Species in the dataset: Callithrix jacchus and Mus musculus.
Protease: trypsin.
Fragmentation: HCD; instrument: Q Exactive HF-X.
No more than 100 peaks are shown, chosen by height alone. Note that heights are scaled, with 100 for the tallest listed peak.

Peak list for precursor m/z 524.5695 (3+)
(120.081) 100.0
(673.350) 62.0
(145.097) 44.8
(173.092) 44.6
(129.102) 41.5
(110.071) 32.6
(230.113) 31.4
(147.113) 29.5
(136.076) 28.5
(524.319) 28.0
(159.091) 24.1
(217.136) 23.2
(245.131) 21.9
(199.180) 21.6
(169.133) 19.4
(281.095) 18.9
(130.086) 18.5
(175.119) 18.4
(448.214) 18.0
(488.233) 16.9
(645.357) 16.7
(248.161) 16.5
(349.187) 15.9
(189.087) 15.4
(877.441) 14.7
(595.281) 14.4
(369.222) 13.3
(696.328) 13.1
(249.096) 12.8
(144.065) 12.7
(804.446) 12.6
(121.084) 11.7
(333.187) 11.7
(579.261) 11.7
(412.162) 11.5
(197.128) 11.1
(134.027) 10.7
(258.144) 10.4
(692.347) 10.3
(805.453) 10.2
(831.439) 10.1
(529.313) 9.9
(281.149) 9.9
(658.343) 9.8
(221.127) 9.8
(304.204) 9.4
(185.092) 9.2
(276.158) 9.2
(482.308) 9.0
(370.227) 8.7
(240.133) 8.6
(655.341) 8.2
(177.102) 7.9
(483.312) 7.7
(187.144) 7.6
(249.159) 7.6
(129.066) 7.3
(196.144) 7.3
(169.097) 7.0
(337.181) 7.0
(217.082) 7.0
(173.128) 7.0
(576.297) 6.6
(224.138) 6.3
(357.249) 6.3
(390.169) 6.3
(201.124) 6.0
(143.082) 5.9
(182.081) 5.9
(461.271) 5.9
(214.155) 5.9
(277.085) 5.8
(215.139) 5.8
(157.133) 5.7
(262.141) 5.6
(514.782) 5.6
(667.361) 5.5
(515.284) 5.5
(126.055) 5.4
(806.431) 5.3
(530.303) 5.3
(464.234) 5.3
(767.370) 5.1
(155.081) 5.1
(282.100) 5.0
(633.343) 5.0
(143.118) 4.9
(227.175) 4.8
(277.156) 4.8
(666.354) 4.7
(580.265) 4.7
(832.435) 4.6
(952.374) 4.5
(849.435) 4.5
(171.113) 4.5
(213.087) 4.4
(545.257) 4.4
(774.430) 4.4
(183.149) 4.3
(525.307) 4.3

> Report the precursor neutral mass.
1570.687 Da, the result of (m/z minus 1.00728) times 3.

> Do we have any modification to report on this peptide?
Yes; carboxymethylation on C4.

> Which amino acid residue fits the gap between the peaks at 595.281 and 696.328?
It works out to 101.047, which fits threonine (T) (residue mass 101.048).

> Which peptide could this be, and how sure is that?
EKEC[+58.0055]GVTATFDASR
Conf.: 0.98
Lower-ranked matches: none

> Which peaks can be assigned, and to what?
m/z 120.08: Imm-F
m/z 175.12: y1
m/z 448.21: y4
m/z 595.28: y5
m/z 696.33: y6
m/z 121.08: Imm-F M+1
m/z 333.19: y3
m/z 258.14: b2
m/z 185.09: b3-H2O++
m/z 240.13: b2-H2O
m/z 767.37: y7

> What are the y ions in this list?
y1, y3, y4, y5, y6 and y7.

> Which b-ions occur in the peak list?
b2.